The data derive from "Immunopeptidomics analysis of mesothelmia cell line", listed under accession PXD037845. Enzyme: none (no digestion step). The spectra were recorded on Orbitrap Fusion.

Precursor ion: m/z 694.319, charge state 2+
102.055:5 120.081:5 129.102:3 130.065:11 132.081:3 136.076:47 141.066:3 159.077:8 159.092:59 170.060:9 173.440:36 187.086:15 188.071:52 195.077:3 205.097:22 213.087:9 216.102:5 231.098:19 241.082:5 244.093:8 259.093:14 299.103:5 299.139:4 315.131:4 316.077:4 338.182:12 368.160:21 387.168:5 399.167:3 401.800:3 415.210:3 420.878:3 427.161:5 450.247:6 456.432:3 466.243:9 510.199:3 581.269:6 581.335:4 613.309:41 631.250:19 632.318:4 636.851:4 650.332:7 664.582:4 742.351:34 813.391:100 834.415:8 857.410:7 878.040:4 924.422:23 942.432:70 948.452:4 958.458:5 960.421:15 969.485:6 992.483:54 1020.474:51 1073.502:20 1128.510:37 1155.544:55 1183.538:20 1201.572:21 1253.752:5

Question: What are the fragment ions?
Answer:
immonium E: 102.055
immonium Y: 136.076
a2+: 159.077
immonium W: 159.092
y1-H2O+: 187.086
y1+: 205.097
b3+: 244.093
b4+: 315.131
y2+: 368.160
b9+: 857.410
y7+: 960.421
a10+: 992.483
b10+: 1020.474
y8+: 1073.502
a11+: 1155.544
b11+: 1183.538
y10+: 1201.572

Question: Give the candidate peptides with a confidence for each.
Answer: GEGALDRGTYYW, probability 0.99
Likely co-fragmented peptide: EEWEAEFQRY, 2+, precursor 693.80. Ions: b2+ 259.093, y2+ 338.182, y3+ 466.243, y4+ 613.309, y5+ 742.351, y6+ 813.391, y7+ 942.432, y8+ 1128.510